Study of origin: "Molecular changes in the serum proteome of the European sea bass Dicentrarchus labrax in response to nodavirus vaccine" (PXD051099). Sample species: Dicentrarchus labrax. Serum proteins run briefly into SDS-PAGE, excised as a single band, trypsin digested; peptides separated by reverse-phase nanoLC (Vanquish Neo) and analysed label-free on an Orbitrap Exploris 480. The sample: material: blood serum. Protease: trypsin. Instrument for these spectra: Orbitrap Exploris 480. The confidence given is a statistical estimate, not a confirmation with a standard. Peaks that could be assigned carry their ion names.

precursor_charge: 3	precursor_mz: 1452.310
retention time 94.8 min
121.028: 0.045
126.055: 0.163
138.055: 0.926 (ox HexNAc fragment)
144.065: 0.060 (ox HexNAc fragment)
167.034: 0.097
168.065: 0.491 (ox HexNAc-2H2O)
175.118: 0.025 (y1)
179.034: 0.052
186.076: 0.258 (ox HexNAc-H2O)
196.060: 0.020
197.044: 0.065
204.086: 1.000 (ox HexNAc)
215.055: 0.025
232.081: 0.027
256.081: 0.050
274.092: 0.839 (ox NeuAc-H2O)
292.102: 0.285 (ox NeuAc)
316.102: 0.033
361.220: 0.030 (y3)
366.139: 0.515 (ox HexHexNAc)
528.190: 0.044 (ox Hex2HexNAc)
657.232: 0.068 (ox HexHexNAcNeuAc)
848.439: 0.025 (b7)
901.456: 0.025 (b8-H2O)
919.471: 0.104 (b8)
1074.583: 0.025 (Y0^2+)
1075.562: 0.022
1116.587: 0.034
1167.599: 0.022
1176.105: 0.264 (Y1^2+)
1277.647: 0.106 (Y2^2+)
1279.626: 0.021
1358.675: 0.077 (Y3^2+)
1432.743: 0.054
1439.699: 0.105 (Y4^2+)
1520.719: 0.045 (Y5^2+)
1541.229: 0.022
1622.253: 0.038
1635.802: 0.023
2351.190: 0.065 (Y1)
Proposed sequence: KTLSWTMAPSALGVMN(HexNAc4Hex5NeuAc2)VSVR at M+2, probability 90%
Modifications: an N-glycan of composition HexNAc4Hex5NeuAc2 on N16 | Elemental formula: C178H294N32O88S2 | Monoisotopic mass: 4351.8956 Da | Share of listed intensity explained: 87% | Bonds covered: 4 of 19 | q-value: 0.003 | Order taken from the database: K1-M7, P9-V17, S18-V19